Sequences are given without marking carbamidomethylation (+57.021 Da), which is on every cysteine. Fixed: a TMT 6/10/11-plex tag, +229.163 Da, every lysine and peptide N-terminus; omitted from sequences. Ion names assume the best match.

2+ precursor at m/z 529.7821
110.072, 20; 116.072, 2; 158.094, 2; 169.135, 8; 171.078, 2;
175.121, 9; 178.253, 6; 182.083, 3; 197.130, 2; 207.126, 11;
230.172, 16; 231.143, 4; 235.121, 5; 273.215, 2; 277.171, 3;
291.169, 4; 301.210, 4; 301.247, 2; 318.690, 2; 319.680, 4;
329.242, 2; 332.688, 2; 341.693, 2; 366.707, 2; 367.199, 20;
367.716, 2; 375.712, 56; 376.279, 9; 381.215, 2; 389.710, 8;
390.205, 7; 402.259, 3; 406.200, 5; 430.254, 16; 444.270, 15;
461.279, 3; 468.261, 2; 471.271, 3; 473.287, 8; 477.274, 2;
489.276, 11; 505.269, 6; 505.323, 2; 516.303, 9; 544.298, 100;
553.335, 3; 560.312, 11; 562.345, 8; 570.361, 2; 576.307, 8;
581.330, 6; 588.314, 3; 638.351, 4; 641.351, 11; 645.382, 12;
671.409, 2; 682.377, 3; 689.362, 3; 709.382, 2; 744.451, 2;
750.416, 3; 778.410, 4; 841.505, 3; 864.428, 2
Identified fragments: y(1) at 182.083 | b(1) at 301.210 | b(2) at 430.254 | b(3) at 544.298 | b(4) at 641.351 | b(5) at 778.410 | b(5)^2 at 389.710 | a(1) at 273.215 | a(2) at 402.259 | a(3) at 516.303 | a(5) at 750.416 | immonium H at 110.072 | cleaved tag at 230.172
First choice: AENPHVY
Confidence in the match: very likely, 90%
Chemical formula: C45[13C]4H72N11[15N]O14
Theoretical neutral mass: 1057.5395 Da
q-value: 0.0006
Protein match: Aminotransferase class I and II (Dhaf_2948, B8FYP8)
Specificity: one end was not made by the enzyme
Stretches of unproven order: none

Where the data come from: Taxon: Desulfitobacterium hafniense DCB-2. The sample: strain: DCB-2; material: cells; extract: OFF-Gel peptide fraction; fraction: 05. The protein sample was treated with trypsin for digestion. MS2 spectra: HCD, acquired on Orbitrap Fusion Lumos.